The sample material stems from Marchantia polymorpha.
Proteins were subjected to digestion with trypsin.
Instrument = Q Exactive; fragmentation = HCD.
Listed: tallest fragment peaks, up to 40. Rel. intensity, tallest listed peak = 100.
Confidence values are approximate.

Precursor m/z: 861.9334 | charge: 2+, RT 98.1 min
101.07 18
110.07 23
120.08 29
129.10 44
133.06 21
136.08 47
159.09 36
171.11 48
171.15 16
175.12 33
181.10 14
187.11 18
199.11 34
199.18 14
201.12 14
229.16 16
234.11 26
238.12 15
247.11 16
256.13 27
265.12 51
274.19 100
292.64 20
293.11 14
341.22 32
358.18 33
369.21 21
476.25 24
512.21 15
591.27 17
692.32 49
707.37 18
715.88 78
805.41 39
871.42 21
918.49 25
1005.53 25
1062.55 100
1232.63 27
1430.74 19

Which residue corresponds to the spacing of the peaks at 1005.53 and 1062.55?
Peak-to-peak difference 57.02; matches glycine (G), residue mass 57.02.

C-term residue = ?
Arginine (R)

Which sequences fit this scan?
* EYPTGLGSLLTDSDVR (confident)

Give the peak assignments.
y1 at 175.12 | y2 at 274.19 | y4 at 476.25 | y5 at 591.27 | y6 at 692.32 | y7 at 805.41 | y8 at 918.49 | y9 at 1005.53 | y10 at 1062.55 | y12 at 1232.63 | y14 at 1430.74 | y14²⁺ at 715.88 | b2 at 293.11 | y14-NH3²⁺ at 707.37 | a2 at 265.12 | internal-GL at 171.11 | internal-PT-H2O at 181.10 | internal-PT at 199.11 | internal-SL at 201.12 | internal-PTG-H2O at 238.12 | internal-PTG at 256.13 | internal-PTGL at 369.21 | Y immonium at 136.08

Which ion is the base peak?
The ion y2 accounts for m/z 274.19: the last 2 residues (VR), charge 1+.

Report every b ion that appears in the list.
b2.